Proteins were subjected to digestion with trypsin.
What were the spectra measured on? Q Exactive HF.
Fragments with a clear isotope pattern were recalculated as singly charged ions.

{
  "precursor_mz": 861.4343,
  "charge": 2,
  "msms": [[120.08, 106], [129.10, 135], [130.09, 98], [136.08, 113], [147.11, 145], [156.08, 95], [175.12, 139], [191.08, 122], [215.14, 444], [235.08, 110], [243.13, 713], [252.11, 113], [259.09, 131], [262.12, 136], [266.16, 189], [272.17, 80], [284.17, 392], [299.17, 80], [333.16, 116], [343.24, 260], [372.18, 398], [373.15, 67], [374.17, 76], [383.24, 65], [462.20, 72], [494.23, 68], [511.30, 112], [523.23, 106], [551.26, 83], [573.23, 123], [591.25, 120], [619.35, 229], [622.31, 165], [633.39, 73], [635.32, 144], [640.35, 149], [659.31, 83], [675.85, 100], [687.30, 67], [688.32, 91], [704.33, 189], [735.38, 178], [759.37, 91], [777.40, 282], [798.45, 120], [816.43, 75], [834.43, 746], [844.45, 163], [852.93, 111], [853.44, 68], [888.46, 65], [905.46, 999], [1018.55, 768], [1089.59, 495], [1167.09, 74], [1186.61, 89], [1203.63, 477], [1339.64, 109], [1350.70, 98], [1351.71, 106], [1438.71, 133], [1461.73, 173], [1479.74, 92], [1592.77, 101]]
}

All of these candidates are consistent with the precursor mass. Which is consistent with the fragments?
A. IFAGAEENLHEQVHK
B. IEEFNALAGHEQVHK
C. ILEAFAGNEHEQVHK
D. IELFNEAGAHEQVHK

IEEFNALAGHEQVHK (B). Matched b and y ions: 9 for A, 20 for B, 9 for C and 11 for D.

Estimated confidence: 0.99
Marked peaks:
- immonium F, 120.08
- y1-18, 129.10
- y1-17, 130.09
- y1, 147.11
- a2, 215.14
- b2, 243.13
- internal EE, 259.09
- internal FN, 262.12
- y2-18, 266.16
- y2, 284.17
- internal NAL, 299.17
- internal FNA, 333.16
- b3, 372.18
- y3, 383.24
- internal EFNA, 462.20
- y4, 511.30
- y5, 640.35
- y12^2+, 675.85
- b6-17, 687.30
- b6, 704.33
- y6, 777.40
- y7, 834.43
- precursor-17^2+, 852.93
- b8, 888.46
- y8, 905.46
- y9, 1018.55
- y10, 1089.59
- y11-17, 1186.61
- y11, 1203.63
- b12, 1339.64
- y12, 1350.70
- y12 iso1, 1351.71
- b13, 1438.71
- y13-18, 1461.73
- y13, 1479.74